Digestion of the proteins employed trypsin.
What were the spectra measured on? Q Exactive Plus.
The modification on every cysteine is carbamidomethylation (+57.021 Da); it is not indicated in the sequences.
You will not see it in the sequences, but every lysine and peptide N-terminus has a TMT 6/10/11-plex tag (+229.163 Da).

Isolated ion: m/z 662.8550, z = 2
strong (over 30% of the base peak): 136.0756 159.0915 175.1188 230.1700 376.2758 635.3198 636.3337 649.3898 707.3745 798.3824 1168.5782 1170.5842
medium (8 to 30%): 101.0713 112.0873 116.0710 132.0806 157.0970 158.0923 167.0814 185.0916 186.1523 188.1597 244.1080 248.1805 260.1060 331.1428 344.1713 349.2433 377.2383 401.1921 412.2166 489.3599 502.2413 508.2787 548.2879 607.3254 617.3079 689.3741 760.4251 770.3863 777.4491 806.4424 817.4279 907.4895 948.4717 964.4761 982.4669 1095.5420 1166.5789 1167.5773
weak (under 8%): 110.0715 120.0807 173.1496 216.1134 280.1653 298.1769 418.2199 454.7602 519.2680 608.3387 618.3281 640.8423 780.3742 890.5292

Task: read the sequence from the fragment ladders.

The precursor at m/z 662.8550, charge 2+, has a neutral mass of 1323.695 Da.

Take water plus a proton (19.018) as the start and read the y series from the C-terminus:
y1 175.1188: +156.1010 = R
y3 418.2199: +243.1011 = perhaps D + Q, or E + N, or G + W (order unknown)
y4 519.2680: +101.0481 = T
y6 689.3741: +170.1061 = perhaps A + V, or G + L/I (order unknown)
y7 817.4279: +128.0538 = Q
y8 948.4717: +131.0438 = M
Remaining mass between the last y ion and MH+: 376.23 = F with the terminal +229.16

b series | from N-terminus | start H+ (1.007):
b1 377.2383: +376.2310 = F with the terminal +229.16
b2 508.2787: +131.0404 = M
b3 636.3337: +128.0550 = Q
b4 707.3745: +71.0408 = A
b5 806.4424: +99.0679 = V
b6 907.4895: +101.0471 = T
MH+ minus water minus the last b ion: 399.20 = a stretch that the mass alone does not identify

What the steps support is FMQAVT[243.1011 Da]R; they leave the rest open.

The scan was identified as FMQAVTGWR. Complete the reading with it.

243.1011 Da is GW, whose residues add up to 243.101.
Its calculated mass is 1323.696 Da, and the precursor gives 1323.695.

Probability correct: 0.99
Annotation: 230.17 intact tag; 159.09 imm. W; 175.12 y1; 707.37 b4; 636.33 b3; 377.24 b1; 948.47 y8; 806.44 b5; 508.28 b2; 349.24 a1; 158.09 y1-NH3; 344.17 y2-NH3; 817.43 y7; 689.37 y6; 907.49 b6; 502.24 y4-NH3; 112.09 imm. R-NH3; 331.14 int(MQA); 401.19 y3-NH3; 101.07 imm. Q; 519.27 y4; 418.22 y3; 608.34 a3; 120.08 imm. F
Another precursor seems to contribute: SSGSSYPSLLQCLK (3+, m/z 662.37): 376.28 y1; 489.36 y2; 548.29 b4; 635.32 b5; 649.39 y3; 777.45 y4; 798.38 b6; 890.53 y5; 982.47 b8